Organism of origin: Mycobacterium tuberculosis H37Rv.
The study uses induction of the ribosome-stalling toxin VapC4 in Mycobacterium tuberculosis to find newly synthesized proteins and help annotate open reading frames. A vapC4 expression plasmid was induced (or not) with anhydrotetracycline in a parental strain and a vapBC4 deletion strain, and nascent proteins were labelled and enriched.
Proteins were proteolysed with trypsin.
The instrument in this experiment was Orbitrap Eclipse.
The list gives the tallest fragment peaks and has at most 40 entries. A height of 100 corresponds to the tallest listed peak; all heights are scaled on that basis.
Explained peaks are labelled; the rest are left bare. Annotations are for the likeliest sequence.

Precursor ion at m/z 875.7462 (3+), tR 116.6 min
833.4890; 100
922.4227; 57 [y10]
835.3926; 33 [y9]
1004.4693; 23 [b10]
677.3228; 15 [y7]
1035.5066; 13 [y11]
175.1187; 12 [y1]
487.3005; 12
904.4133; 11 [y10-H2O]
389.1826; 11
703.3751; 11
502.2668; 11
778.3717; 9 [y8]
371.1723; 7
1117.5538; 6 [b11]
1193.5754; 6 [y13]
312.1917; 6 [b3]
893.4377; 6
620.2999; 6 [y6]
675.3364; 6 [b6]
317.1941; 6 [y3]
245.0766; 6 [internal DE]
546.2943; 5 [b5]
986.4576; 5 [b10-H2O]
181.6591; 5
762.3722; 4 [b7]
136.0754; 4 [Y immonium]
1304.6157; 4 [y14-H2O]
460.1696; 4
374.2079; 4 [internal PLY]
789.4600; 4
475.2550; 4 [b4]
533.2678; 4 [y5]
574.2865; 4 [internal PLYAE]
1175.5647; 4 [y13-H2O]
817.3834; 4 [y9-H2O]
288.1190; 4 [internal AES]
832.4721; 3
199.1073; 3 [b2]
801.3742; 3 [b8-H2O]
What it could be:
1. TPLYAESGGQIADEGTISGTGSSEAAR 99%
Mods: none | Monoisotopic mass: 2624.2202 Da | Explained intensity: 61% | Bond coverage: 18 of 26 | Organism: Mycobacterium tuberculosis